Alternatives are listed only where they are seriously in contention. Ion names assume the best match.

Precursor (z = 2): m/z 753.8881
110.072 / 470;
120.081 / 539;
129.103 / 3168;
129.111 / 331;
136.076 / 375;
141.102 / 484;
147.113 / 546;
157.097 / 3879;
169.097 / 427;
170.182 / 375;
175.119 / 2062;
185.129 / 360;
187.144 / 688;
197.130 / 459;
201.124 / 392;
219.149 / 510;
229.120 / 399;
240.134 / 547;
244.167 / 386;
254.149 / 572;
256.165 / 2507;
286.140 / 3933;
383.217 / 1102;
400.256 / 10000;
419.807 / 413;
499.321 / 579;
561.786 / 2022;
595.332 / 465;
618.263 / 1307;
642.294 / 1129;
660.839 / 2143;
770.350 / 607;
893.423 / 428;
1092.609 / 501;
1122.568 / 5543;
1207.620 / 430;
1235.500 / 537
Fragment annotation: 175.119: y1 | 383.217: y3 | 642.294: y6 | 770.350: y7 | 1122.568: y11 | 561.786: y11++ | 157.097: b2 | 286.140: b3 | 129.103: a2 | 141.102: int(PA-CO) | 169.097: int(PA) | 185.129: int(AL) | 197.130: int(VP) | 201.124: int(VE-CO) | 229.120: int(VE) | 240.134: int(PAA) | 256.165: int(AAL) | 110.072: immonium H
Candidate sequences:
1) GVEVPAALQSGDHAR [0.99]
Chemical formula: C63H103N21O22; Precursor error: +2.0 ppm; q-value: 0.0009; Protein match: tRNA (guanine-N(1)-)-methyltransferase (trmD, Q1D6I2); Protein's organism: Myxococcus xanthus; Observed mass: 1505.762 Da

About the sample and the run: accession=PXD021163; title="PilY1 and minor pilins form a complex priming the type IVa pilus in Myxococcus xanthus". The sample analysed here came from Myxococcus xanthus DK 1622. Experimental condition: strain: DK1622 derivative. Protein cleavage by trypsin. MS instrument: Q Exactive.